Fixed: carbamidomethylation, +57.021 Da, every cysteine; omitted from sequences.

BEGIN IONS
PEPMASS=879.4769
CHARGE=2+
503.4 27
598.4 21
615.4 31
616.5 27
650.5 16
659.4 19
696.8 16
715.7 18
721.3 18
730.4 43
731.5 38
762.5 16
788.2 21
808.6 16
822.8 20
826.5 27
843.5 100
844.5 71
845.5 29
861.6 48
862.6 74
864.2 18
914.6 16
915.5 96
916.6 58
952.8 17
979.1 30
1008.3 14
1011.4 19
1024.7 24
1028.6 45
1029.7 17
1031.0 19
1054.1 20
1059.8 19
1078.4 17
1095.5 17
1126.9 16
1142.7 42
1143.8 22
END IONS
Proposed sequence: (ac)-VTLFLNLANDPTIER
Certainty: 0.80
Alternative assignments: nothing close
Precursor neutral mass: 1756.939 Da
Explained peaks: 615.4 [y_5], 844.5 [y_7], 915.5 [y_8], 1028.6 [y_9], 1142.7 [y_10], 503.4 [b_4], 843.5 [b_7], 914.6 [b_8], 598.4 [b_5-H2O or y_5-NH3], 730.4 [y_6 or b_6], 826.5 [b_7-NH3 or y_7-H2O], 845.5 [y_7 M+1], 916.6 [y_8 M+1], 1029.7 [y_9 M+1]

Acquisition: Material from Arabidopsis thaliana was analysed. The proteins had been digested by trypsin. For these measurements the instrument was LTQ Orbitrap Velos. The fragment scans are low resolution (about ±0.5 m/z).